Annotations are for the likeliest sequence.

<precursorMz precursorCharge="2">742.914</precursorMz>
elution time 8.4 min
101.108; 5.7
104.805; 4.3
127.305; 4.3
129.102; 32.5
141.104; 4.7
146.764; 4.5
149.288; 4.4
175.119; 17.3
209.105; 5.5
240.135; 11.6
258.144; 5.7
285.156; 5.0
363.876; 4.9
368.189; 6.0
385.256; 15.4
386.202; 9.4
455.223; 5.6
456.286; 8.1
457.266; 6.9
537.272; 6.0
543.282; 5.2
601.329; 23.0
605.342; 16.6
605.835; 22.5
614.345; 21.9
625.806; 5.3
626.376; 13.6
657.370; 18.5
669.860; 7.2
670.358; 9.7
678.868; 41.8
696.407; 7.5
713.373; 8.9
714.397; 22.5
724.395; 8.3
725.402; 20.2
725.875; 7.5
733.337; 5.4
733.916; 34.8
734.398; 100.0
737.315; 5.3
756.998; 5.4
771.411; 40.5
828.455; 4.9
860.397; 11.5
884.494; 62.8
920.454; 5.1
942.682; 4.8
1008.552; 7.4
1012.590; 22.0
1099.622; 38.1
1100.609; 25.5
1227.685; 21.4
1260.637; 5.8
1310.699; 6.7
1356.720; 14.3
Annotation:
175.119: y1 +R
385.256: y3 +PI
456.286: y4 +A
657.370: y6 +SN
771.411: y7 +N
884.494: y8 +L
1012.590: y9 +K
1099.622: y10 +S
1227.685: y11 +Q
614.345: y11++
1356.720: y12 +E
678.868: y12++
258.144: b2 +KE
386.202: b3 +Q
601.329: b5 +SK
828.455: b7 +LN
1310.699: b12
605.342: y11-H2O++
605.835: y11-NH3++
669.860: y12-H2O++
670.358: y12-NH3++
240.135: b2-H2O
368.189: b3-H2O
455.223: b4-H2O
696.407: b6-H2O
101.108: a1
733.916: parent-H2O++
734.398: parent-NH3++
Match: KEQSKLNSNAPIR
Estimated probability: 99%
Runners-up: none in contention
Modified residues: none | Calculated mass: 1483.8107 Da | Share of listed intensity explained: 70% | Cleavages seen: 10 of 12 | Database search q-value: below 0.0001 | Protein's organism: Akkermansia muciniphila

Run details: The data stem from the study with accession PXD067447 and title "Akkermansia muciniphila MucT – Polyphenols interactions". Organism(s): Akkermansia muciniphila ATCC BAA-835. Conditions of this sample: strain: MucT (ATCC BAA-835); material: cells; medium: basal medium; treatment: vehicle control; time: 12 h. The enzyme used for digestion was trypsin. These are HCD spectra acquired on Orbitrap Exploris 480.